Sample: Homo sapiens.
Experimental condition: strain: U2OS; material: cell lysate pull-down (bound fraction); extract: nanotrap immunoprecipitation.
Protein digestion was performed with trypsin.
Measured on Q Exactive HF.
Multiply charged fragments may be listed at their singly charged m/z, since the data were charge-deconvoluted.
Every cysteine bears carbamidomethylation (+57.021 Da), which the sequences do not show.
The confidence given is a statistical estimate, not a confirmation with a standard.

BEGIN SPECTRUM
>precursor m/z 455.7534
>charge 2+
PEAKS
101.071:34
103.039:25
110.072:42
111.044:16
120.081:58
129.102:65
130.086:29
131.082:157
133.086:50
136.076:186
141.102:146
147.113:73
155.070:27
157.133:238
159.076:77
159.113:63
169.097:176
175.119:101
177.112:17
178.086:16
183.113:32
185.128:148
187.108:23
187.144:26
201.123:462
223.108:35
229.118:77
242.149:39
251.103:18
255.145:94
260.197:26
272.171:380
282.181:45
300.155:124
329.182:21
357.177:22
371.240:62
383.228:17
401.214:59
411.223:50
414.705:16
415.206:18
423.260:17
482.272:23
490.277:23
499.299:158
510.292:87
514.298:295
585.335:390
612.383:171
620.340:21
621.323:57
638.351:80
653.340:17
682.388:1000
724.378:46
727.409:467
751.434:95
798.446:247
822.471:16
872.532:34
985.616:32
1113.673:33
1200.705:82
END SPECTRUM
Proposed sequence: DLPAIQ(deam)PR, almost certain
Mods: deamidation on Q6
Chemical formula: C40H67N11O13
Theoretical neutral mass: 909.4920 Da
Error: +0.3 ppm
From protein: Pyridoxal phosphate homeostasis protein (PLPBP, O94903)
Order not fixed by the main ion series: D1-L2
Fragment ions: 141.102 (int. PA-CO); 157.133 (int. AI-CO); 169.097 (int. PA); 175.119 (y1); 185.128 (int. AI); 201.123 (a2); 229.118 (b2); 255.145 (y2-NH3); 272.171 (y2); 282.181 (int. LPA); 401.214 (y3); 411.223 (int. PAIQ(deam)); 510.292 (b5); 514.298 (y4); 585.335 (y5); 621.323 (b6-H2O); 682.388 (y6)